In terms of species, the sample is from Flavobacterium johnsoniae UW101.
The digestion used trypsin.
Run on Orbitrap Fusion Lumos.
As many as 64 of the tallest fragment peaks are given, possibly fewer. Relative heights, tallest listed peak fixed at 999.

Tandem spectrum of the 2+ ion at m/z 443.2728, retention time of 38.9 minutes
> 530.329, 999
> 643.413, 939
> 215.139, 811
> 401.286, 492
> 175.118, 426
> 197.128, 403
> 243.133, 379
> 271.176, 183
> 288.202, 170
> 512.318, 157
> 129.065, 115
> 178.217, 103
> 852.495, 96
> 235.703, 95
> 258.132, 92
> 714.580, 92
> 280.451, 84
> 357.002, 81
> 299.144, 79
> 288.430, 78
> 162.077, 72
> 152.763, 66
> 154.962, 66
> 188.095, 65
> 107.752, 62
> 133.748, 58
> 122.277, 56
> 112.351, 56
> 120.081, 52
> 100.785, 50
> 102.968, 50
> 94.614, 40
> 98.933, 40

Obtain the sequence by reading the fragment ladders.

At charge 2+, a precursor m/z of 443.2728 gives a neutral mass of 884.531 Da.

y series, reading in from the C-terminus, initial value water plus a proton (19.018):
y1 175.118: +156.100 = R
y2 288.202: +113.084 = L/I
y3 401.286: +113.084 = L/I
y4 530.329: +129.043 = E
y5 643.413: +113.084 = L/I
Last y -> MH+ (whole peptide): 242.13 = a gap consistent with E + L/I, or K + N

These steps get as far as <242.13>LELLR, leaving the gaps open. Read L as L or I.

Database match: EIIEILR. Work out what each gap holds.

242.13 = EI (calculated 242.127)
Whole peptide: calculated 884.533 Da, measured 884.531.

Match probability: 99%
Fragment matches:
- y1, 175.118
- a2, 215.139
- b2, 243.133
- y2-NH3, 271.176
- y2, 288.202
- y3, 401.286
- y4-H2O, 512.318
- y4, 530.329
- y5, 643.413